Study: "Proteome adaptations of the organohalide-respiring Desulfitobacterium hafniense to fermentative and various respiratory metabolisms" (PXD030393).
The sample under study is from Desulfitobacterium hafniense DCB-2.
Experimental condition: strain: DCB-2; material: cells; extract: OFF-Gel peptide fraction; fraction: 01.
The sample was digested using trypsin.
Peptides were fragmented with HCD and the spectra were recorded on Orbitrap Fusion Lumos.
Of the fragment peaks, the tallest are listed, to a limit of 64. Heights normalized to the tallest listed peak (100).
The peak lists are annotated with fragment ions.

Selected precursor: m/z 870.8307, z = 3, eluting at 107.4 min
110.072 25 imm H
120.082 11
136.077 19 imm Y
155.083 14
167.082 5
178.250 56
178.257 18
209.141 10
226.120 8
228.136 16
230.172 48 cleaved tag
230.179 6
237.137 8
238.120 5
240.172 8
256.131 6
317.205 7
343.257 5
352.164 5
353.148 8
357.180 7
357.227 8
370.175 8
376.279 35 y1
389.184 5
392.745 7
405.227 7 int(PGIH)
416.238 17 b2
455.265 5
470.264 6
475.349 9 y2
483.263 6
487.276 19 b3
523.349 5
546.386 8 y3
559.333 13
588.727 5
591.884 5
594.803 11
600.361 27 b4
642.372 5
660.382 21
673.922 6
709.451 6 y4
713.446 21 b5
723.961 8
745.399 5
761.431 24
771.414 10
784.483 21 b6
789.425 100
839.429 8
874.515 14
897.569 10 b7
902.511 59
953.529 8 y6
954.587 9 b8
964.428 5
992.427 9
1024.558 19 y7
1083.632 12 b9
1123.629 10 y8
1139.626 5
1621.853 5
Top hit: [TMT6plex]-ADAIIALGEPGIHVADEYAVK[TMT6plex] [0.99]
Modifications: a TMT 6/10/11-plex tag on the N-terminus and a TMT 6/10/11-plex tag on K21; Precursor error: +8.9 ppm; Share of listed intensity explained: 37%; Cleavages seen: 15 of 20; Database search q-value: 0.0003; Protein match: Flavocytochrome c (Dhaf_3768, B8FRM4); Protein positions: 346-366; Taxon: Desulfitobacterium hafniense; Observed mass: 2609.470 Da